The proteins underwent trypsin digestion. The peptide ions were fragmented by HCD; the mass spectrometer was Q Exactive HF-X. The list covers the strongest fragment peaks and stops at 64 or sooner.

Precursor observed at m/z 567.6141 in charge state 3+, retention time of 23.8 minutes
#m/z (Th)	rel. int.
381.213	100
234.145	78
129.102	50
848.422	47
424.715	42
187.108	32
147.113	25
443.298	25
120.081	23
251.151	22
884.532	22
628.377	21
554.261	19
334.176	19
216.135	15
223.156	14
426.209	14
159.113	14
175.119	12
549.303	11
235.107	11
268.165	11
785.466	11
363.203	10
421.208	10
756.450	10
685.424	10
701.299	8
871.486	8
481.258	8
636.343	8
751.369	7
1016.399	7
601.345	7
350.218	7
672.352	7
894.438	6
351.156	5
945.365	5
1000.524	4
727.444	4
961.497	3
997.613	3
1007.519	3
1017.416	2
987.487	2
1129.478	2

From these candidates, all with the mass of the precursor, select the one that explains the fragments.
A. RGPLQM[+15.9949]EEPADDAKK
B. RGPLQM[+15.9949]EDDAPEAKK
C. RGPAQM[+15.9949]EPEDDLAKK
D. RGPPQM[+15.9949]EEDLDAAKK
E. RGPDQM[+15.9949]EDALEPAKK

(E)
Count of matched b and y ions: 1 for A, 2 for B, 1 for C, 1 for D and 13 for E.

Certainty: 0.99
Fragment annotation: 129.102 (y1-H2O+), 147.113 (y1+), 351.156 (b6++), 426.209 (b4+), 443.298 (y4+), 554.261 (b5+), 685.424 (y6+), 701.299 (b6+), 756.450 (y7+), 871.486 (y8+), 945.365 (b8+), 1000.524 (y9+), 1016.399 (b9+), 1129.478 (b10+)